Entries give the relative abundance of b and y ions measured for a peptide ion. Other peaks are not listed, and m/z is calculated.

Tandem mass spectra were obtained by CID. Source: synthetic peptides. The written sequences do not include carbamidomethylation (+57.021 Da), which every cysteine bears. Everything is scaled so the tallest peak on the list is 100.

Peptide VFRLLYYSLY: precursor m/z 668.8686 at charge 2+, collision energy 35
{247.144, 1} <b2>, {295.165, 16} <y2>, {315.210, 1} <b5++>, {382.197, 14} <y3>, {403.245, 7} <b3>, {478.274, 2} <b7++>, {516.329, 5} <b4>, {521.790, 31} <b8++>
{545.261, 34} <y4>, {578.332, 100} <b9++>, {619.334, 1} <y9++>, {629.413, 59} <b5>, {708.324, 30} <y5>, {792.477, 60} <b6>, {821.408, 3} <y6>, {934.492, 5} <y7>
{955.540, 61} <b7>, {1042.572, 44} <b8>, {1090.593, 4} <y8>, {1155.656, 42} <b9>, {1237.662, 1} <y9>

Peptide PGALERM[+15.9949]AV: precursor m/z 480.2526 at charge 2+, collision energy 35
{155.081, 18} <b2>, {189.123, 2} <y2>, {226.119, 35} <b3>, {311.155, 21} <y5++>, {312.677, 3} <b6++>, {336.159, 4} <y3>, {339.203, 16} <b4>, {367.697, 1} <y6++>
{386.195, 25} <b7++>, {403.215, 1} <y7++>, {421.713, 100} <b8++>, {431.726, 2} <y8++>, {468.245, 12} <b5>, {492.260, 21} <y4>, {621.302, 46} <y5>, {624.346, 9} <b6>
{734.387, 29} <y6>, {771.382, 4} <b7>, {805.424, 25} <y7>, {842.419, 5} <b8>, {862.445, 30} <y8>

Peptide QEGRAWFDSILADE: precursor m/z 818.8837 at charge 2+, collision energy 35
{258.108, 1} <b2>, {263.087, 11} <y2>, {315.130, 1} <b3>, {334.124, 11} <y3>, {438.212, 1} <b7++>, {447.209, 21} <y4>, {471.231, 3} <b4>, {495.725, 3} <b8++>
{539.241, 6} <b9++>, {542.268, 7} <b5>, {560.293, 5} <y5>, {595.783, 17} <b10++>, {647.325, 13} <y6>, {652.325, 25} <b11++>, {661.822, 2} <y11++>, {687.844, 58} <b12++>
{690.333, 5} <y12++>, {728.347, 28} <b6>, {745.357, 100} <b13++>, {754.854, 6} <y13++>, {762.352, 16} <y7>, {875.416, 16} <b7>, {909.420, 17} <y8>, {990.443, 20} <b8>
{1077.475, 9} <b9>, {1095.499, 6} <y9>, {1166.536, 2} <y10>, {1190.559, 53} <b10>, {1303.643, 34} <b11>, {1322.638, 1} <y11>, {1374.680, 9} <b12>, {1379.659, 4} <y12>
{1489.707, 1} <b13>, {1508.702, 1} <y13>

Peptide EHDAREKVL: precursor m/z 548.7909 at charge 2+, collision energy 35
{231.170, 9} <y2>, {244.658, 1} <y4++>, {267.109, 12} <b2>, {305.141, 1} <b5++>, {358.227, 1} <y6++>, {359.265, 5} <y3>, {369.662, 1} <b6++>, {382.136, 9} <b3>
{415.740, 4} <y7++>, {433.709, 22} <b7++>, {453.173, 2} <b4>, {483.244, 100} <b8++>, {484.270, 46} <y8++>, {488.308, 2} <y4>, {609.274, 2} <b5>, {644.409, 4} <y5>
{715.446, 21} <y6>, {738.317, 3} <b6>, {830.473, 30} <y7>, {866.411, 12} <b7>, {965.480, 1} <b8>, {967.532, 1} <y8>

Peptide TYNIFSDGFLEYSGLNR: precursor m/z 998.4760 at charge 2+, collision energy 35
{289.162, 4} <y2>, {379.161, 14} <b3>, {402.246, 3} <y3>, {459.267, 35} <y4>, {476.248, 1} <y8++>, {492.245, 16} <b4>, {546.299, 50} <y5>, {549.783, 1} <y9++>
{578.293, 3} <y10++>, {639.314, 19} <b5>, {679.323, 2} <y12++>, {709.363, 100} <y6>, {726.346, 6} <b6>, {752.857, 3} <y13++>, {809.399, 3} <y14++>, {838.405, 81} <y7>
{841.373, 18} <b7>, {866.420, 23} <y15++>, {898.394, 6} <b8>, {951.489, 73} <y8>, {1045.463, 25} <b9>, {1098.558, 19} <y9>, {1155.579, 52} <y10>, {1158.547, 24} <b10>
{1270.606, 50} <y11>, {1287.589, 33} <b11>, {1357.638, 81} <y12>, {1450.652, 18} <b12>, {1504.707, 67} <y13>, {1537.685, 16} <b13>, {1594.706, 3} <b14>, {1617.791, 10} <y14>
{1707.790, 8} <b15>, {1731.834, 4} <y15>, {1821.833, 3} <b16>

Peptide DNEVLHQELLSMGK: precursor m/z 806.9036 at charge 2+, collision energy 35
{230.077, 3} <b2>, {335.175, 11} <y3>, {359.120, 24} <b3>, {389.212, 1} <y7++>, {418.698, 1} <b7++>, {422.207, 35} <y4>, {453.242, 1} <y8++>, {458.188, 18} <b4>
{483.220, 1} <b8++>, {521.771, 18} <y9++>, {535.291, 17} <y5>, {539.762, 1} <b9++>, {571.272, 10} <b5>, {578.313, 12} <y10++>, {596.304, 1} <b10++>, {627.847, 12} <y11++>
{639.820, 2} <b11++>, {648.375, 17} <y6>, {692.369, 11} <y12++>, {705.340, 1} <b12++>, {708.331, 25} <b6>, {733.851, 1} <b13++>, {749.390, 40} <y13++>, {777.417, 24} <y7>
{836.390, 13} <b7>, {905.476, 44} <y8>, {965.432, 18} <b8>, {1042.535, 100} <y9>, {1078.516, 25} <b9>, {1155.619, 68} <y10>, {1191.600, 39} <b10>, {1254.688, 11} <y11>
{1278.632, 11} <b11>, {1383.730, 2} <y12>, {1409.673, 5} <b12>, {1466.694, 6} <b13>, {1497.773, 1} <y13>

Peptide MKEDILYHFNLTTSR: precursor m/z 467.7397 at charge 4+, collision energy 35
{175.119, 3} <y1>, {182.103, 4} <y3++>, {195.096, 1} <b3++>, {232.627, 8} <y4++>, {252.610, 2} <b4++>, {260.143, 3} <b2>, {262.151, 9} <y2>, {289.169, 2} <y5++>
{309.152, 8} <b5++>, {344.172, 4} <b8+++>, {346.190, 2} <y6++>, {363.199, 95} <y3>, {365.694, 11} <b6++>, {380.193, 2} <y9+++>, {389.185, 4} <b3>, {393.195, 5} <b9+++>
{431.210, 11} <b10+++>, {447.225, 11} <b7++>, {464.246, 4} <y4>, {488.254, 25} <y8++>, {493.925, 25} <y12+++>, {504.212, 15} <b4>, {515.755, 7} <b8++>, {536.269, 2} <b13+++>
{565.280, 1} <b14+++>, {569.786, 34} <y9++>, {577.330, 57} <y5>, {579.637, 13} <y14+++>, {589.289, 11} <b9++>, {617.296, 23} <b5>, {626.328, 26} <y10++>, {646.311, 95} <b10++>
{691.373, 1} <y6>, {702.853, 100} <b11++>, {730.380, 3} <b6>, {740.383, 1} <y12++>, {753.376, 8} <b12++>, {838.442, 2} <y7>, {847.416, 1} <b14++>, {893.444, 1} <b7>
{1030.503, 1} <b8>

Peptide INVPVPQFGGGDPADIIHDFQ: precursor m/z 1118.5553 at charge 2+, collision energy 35
{327.203, 1} <b3>, {409.172, 1} <y3>, {424.255, 3} <b4>, {523.324, 12} <b5>, {546.231, 4} <y4>, {585.775, 1} <y10++>, {614.286, 1} <y11++>, {620.377, 1} <b6>
{659.315, 14} <y5>, {748.435, 2} <b7>, {772.399, 4} <y6>, {808.871, 3} <y15++>, {857.397, 59} <y16++>, {887.426, 2} <y7>, {895.504, 5} <b8>, {906.931, 1} <y17++>
{914.473, 2} <b18++>, {952.525, 2} <b9>, {955.458, 100} <y18++>, {958.463, 1} <y8>, {971.987, 1} <b19++>, {1004.992, 33} <y19++>, {1009.547, 1} <b10>, {1045.521, 14} <b20++>
{1055.516, 28} <y9>, {1062.013, 1} <y20++>, {1066.568, 1} <b11>, {1170.543, 2} <y10>, {1181.595, 11} <b12>, {1227.564, 2} <y11>, {1278.648, 1} <b13>, {1284.585, 3} <y12>
{1341.607, 10} <y13>, {1349.685, 2} <b14>, {1464.712, 2} <b15>, {1488.675, 6} <y14>, {1577.796, 2} <b16>, {1616.734, 1} <y15>, {1690.880, 3} <b17>, {1713.787, 48} <y16>
{1812.855, 1} <y17>, {1827.939, 1} <b18>, {1909.908, 6} <y18>, {1942.966, 1} <b19>

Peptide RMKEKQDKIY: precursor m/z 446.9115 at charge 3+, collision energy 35
{182.081, 22} <y1>, {212.134, 1} <y3++>, {273.147, 1} <b4++>, {288.149, 1} <b2>, {295.165, 7} <y2>, {337.194, 28} <b5++>, {397.724, 6} <y6++>, {401.224, 9} <b6++>
{416.244, 7} <b3>, {458.737, 9} <b7++>, {462.245, 1} <y7++>, {522.785, 38} <b8++>, {526.293, 1} <y8++>, {538.287, 7} <y4>, {545.286, 6} <b4>, {579.327, 100} <b9++>
{591.813, 2} <y9++>, {666.346, 3} <y5>, {673.381, 5} <b5>, {794.441, 1} <y6>, {801.440, 1} <b6>, {916.467, 2} <b7>, {923.483, 1} <y7>